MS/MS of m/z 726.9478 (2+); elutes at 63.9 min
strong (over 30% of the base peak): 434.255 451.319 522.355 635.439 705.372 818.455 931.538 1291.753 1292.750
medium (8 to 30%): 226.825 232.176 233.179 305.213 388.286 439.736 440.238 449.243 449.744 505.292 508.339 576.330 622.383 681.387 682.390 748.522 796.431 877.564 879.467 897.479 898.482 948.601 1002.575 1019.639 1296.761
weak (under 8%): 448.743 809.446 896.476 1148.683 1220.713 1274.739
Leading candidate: (+304.21)-EAAEILAK(+304.21) [0.99]
PTMs: a TMTpro tag on the N-terminus and a TMTpro tag on K8; Molecular formula: C53[13C]14H115N11[15N]4O19; Calculated mass: 1451.8845 Da; Error: -2.4 ppm; Explained intensity: 52%; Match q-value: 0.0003; Neutral mass: 1451.881 Da; Order taken from the database: none
Fragment annotation: 305.213 -> cleaved tag; 434.255 -> b1+; 451.319 -> y1+; 505.292 -> b2+; 522.355 -> y2+; 576.330 -> b3+; 635.439 -> y3+; 705.372 -> b4+; 748.522 -> y4+; 818.455 -> b5+; 877.564 -> y5+; 931.538 -> b6+; 948.601 -> y6+; 1002.575 -> b7+; 1019.639 -> y7+

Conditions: Enzyme: trypsin. For these measurements the instrument was Orbitrap Fusion Lumos.